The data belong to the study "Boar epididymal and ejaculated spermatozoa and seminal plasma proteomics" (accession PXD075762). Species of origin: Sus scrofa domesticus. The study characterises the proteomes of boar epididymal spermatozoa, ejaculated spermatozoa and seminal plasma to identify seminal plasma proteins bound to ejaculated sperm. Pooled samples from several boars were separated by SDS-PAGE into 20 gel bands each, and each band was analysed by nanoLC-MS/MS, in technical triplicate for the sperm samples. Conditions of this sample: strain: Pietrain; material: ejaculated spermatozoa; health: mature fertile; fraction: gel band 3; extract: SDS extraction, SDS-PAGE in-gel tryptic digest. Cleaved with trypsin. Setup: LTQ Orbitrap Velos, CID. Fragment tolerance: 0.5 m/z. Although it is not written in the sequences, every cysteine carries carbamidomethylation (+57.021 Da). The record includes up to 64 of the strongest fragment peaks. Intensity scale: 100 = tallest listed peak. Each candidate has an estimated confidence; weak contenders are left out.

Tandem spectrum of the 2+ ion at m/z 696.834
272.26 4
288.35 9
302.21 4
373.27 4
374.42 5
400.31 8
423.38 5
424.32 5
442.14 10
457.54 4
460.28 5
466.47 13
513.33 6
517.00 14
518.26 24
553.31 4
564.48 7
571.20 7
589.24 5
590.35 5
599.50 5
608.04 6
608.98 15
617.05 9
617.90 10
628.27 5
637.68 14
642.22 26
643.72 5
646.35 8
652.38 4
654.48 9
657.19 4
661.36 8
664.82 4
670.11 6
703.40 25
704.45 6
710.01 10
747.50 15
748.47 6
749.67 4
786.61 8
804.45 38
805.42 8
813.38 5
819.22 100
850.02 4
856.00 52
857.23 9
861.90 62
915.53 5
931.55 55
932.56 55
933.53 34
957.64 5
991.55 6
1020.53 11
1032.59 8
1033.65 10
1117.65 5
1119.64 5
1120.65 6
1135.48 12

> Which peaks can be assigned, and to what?
288.35,y2
373.27,b4
400.31,y3-NH3
442.14,b5-H2O
460.28,b5
518.26,y4
571.20,b6-H2O
589.24,b6
608.98,y11-H2O++
617.90,y11++
628.27,y5-H2O
646.35,y5
661.36,y12++
703.40,y6
704.45,y6 iso1
747.50,b8
748.47,b8 iso1
804.45,y7
805.42,y7 iso1
915.53,y8-H2O
933.53,y8
1020.53,y9
1117.65,y10-H2O
1135.48,y10

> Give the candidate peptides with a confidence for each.
ASVDSETGQTEIR - 99%

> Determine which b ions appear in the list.
b4, b5, b6 and b8.

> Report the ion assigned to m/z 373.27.
m/z 373.27, ion b4, the first 4 residues (ASVD), charge 1+.